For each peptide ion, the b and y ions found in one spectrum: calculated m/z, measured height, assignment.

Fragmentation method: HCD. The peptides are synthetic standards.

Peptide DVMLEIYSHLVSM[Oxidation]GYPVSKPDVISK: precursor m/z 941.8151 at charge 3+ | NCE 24
147.113	591 y1
215.103	1617 b2
234.145	1681 y2
346.143	3191 b3
347.229	345 y3
446.297	1013 y4
459.227	1595 b4
535.316	5645 y10 2+
588.270	2129 b5
616.848	571 y11 2+
650.834	572 b11 2+
658.377	1769 y6
701.354	1107 b6
718.876	209 y13 2+
762.392	1016 y14 2+
786.472	607 y7
796.378	1146 b14 2+
864.417	1295 b7
868.469	350 y16 2+
873.504	1383 y8
877.910	343 b15 2+
972.572	533 y9
980.514	947 y18 2+
1062.046	1608 y19 2+
1069.625	10000 y10
1088.508	438 b9
1118.588	1383 y20 2+
1201.592	939 b10
1289.710	229 y12
1295.650	304 b23 2+
1300.661	3008 b11
1305.171	443 y23 2+
1591.750	482 b14
1754.813	842 b15

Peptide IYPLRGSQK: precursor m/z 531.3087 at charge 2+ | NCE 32
147.113	763 y1
275.171	56 y2
277.155	1237 b2
362.203	39 y3
393.235	8232 y7 2+
419.225	135 y4
474.767	2457 y8 2+
575.326	155 y5
643.393	47 b5
688.410	401 y6
785.463	10000 y7
787.446	81 b7
915.505	286 b8
948.526	679 y8

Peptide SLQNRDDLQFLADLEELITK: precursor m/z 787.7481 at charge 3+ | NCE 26
147.113	1116 y1
201.123	1005 b2
248.160	2559 y2
361.245	708 y3
535.765	5518 b9 2+
599.326	528 b5
603.371	676 y5
609.299	7256 b10 2+
646.361	751 y11 2+
665.841	4082 b11 2+
701.360	619 b12 2+
732.414	4209 y6
758.873	1871 b13 2+
845.498	1829 y7
942.464	2057 b8
960.525	6187 y8
1031.562	10000 y9
1070.522	3442 b9
1144.646	3892 y10
1217.591	1995 b10
1291.714	2056 y11

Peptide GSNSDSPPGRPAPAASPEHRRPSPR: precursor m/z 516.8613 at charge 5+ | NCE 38
145.061	800 b2
175.119	134 y1
272.172	192 y2
302.511	706 y7 3+
346.136	168 b4
384.733	125 y6 2+
406.887	103 y10 3+
430.566	120 y11 3+
453.262	1029 y7 2+
456.257	560 y4
486.596	1033 y13 3+
510.275	226 y14 3+
542.625	170 y15 3+
566.310	400 y9 2+
594.659	407 y16 3+
609.826	382 y10 2+
613.666	521 y17 3+
645.345	418 y11 2+
646.017	10000 y18 3+
678.368	3694 y19 3+
680.863	336 y12 2+
707.379	1903 y20 3+
729.390	872 y13 2+
745.721	296 y21 3+
774.732	243 y22 3+
813.435	1101 y15 2+